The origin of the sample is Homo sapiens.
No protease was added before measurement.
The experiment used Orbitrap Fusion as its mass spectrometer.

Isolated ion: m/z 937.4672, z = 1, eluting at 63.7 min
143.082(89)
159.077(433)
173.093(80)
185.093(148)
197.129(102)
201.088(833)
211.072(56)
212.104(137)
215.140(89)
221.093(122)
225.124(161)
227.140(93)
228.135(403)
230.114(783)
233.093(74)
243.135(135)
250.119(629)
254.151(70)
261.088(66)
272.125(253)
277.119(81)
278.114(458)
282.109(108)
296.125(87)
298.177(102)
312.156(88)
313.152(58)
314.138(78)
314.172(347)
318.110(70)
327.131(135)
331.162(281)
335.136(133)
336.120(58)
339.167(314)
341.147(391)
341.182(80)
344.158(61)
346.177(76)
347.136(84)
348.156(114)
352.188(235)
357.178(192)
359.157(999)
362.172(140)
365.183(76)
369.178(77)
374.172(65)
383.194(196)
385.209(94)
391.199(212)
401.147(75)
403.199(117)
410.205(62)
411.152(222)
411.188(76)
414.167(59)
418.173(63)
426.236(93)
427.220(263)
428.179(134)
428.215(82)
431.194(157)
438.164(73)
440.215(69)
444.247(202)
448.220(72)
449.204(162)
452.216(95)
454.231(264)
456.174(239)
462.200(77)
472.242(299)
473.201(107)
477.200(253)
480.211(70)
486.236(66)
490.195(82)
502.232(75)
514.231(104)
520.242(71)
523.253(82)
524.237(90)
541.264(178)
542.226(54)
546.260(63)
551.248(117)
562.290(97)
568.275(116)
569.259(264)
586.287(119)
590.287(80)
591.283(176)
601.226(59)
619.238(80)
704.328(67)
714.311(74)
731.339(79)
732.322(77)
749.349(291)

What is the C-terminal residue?
Residue: leucine or isoleucine (L/I).

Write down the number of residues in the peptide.
9 residues long.

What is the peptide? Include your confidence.
SAAELNYGL (confident)

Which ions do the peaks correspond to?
{"y(3) +YGL": 352.19, "b(2) +SA": 159.08, "b(3) +A": 230.11, "b(4) +E": 359.16, "b(5) +L": 472.24, "b(6) +N": 586.29, "b(7) +Y": 749.35, "y(4)-H2O": 448.22, "y(4)-NH3": 449.20, "y(5)-NH3": 562.29, "b(4)-H2O": 341.15, "b(5)-H2O": 454.23, "b(6)-H2O": 568.28, "b(6)-NH3": 569.26, "b(7)-H2O": 731.34, "b(7)-NH3": 732.32, "a(4)": 331.16, "a(5)": 444.25, "int AAE": 272.13, "int AEL": 314.17, "int NYG": 335.14, "int ELN-H2O": 339.17, "int ELN": 357.18, "int AAEL": 385.21, "int LNY": 391.20, "int AELN": 428.22, "int ELNY": 520.24}

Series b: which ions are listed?
b2, b3, b4, b5, b6 and b7.

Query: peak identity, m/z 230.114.
Ion: b(3). m/z: 230.114. Corresponds to the first 3 residues (SAA), charge 1+.

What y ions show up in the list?
y3.